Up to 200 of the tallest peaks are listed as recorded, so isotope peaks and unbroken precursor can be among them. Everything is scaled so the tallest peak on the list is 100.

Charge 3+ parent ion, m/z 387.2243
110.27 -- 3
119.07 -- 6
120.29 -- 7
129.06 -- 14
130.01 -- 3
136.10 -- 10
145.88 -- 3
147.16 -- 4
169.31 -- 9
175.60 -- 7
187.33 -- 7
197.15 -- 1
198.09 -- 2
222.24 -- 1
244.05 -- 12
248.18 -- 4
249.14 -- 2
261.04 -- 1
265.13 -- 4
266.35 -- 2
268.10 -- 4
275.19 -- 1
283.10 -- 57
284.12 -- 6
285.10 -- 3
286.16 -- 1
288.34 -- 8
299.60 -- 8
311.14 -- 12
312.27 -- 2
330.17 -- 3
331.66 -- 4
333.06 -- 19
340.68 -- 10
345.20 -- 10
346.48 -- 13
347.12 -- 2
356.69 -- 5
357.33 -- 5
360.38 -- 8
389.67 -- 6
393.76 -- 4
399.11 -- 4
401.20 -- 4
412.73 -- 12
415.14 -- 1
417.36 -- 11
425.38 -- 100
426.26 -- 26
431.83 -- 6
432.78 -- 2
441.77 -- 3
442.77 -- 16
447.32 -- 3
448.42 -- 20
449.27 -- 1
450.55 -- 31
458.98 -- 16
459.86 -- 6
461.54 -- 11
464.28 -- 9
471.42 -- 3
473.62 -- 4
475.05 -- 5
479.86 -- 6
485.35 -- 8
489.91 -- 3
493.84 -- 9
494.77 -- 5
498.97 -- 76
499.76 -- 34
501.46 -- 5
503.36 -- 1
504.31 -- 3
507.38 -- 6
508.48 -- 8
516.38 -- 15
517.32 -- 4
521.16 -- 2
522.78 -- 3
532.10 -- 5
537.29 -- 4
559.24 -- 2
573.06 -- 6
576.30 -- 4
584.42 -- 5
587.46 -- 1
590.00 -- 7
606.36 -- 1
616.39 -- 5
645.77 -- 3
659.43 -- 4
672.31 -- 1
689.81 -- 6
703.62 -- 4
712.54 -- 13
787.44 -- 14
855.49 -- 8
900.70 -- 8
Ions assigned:
* 147.16 = y(1)
* 244.05 = y(2)
* 357.33 = y(3)
* 471.42 = y(4)
* 584.42 = y(5)
* 712.54 = y(6)
* 425.38 = y(7)²⁺
* 498.97 = y(8)²⁺
* 311.14 = b(2)
* 448.42 = b(3)
* 576.30 = b(4)
* 345.20 = b(5)²⁺
* 458.98 = b(7)²⁺
* 129.06 = y(1)-H2O
* 283.10 = a(2)
* 136.10 = immonium Y
* 449.27 = b(3) iso1
Likeliest peptide: YFHKLNIPK
Posterior probability: 99%
PTMs: none; Elemental formula: C57H86N14O12; Theoretical neutral mass: 1158.6550 Da; Precursor mass error: -3.4 ppm; Matched intensity: 42%; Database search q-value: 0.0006; Observed mass: 1158.651 Da

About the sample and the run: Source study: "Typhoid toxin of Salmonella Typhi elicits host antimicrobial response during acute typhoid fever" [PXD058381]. The sample was prepared from Homo sapiens. Proteolysis: trypsin. MS instrument: LTQ Orbitrap Elite | fragmentation: CID. The fragment scans are low resolution (about ±0.5 m/z).